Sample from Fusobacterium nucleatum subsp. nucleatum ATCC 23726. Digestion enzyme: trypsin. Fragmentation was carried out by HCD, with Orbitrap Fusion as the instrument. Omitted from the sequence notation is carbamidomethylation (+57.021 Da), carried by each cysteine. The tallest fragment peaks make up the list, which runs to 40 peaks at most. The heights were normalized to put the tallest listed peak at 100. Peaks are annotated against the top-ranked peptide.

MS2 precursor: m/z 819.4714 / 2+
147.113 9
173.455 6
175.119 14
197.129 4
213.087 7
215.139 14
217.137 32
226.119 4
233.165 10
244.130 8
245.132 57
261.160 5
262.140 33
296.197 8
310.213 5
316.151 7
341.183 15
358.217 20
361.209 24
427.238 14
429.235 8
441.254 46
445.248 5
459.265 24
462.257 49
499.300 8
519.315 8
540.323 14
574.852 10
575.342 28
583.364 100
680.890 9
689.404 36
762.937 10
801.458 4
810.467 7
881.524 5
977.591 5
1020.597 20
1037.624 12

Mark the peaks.
  175.119 y1
  499.300 y5
  1037.624 y10
  519.315 y10++
  583.364 y11++
  689.404 y13++
  762.937 y14++
  261.160 b2
  358.217 b3
  1020.597 y10-NH3
  574.852 y11-NH3++
  680.890 y13-NH3++
  233.165 a2
  810.467 p-H2O++
  226.119 int. PAG
  341.183 int. PDK

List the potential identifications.
IFPDKPITARPAGVR
Confidence: 0.90

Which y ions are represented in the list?
y1, y5, y10, y11, y13 and y14.

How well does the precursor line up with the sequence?
Compared with the calculated m/z (819.4779), the error amounts to -8.0 ppm.

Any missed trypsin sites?
It has none.

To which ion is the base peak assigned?
m/z: 583.364 | Ion: y11++ | Description: the last 11 residues (KPITARPAGVR), charge 2+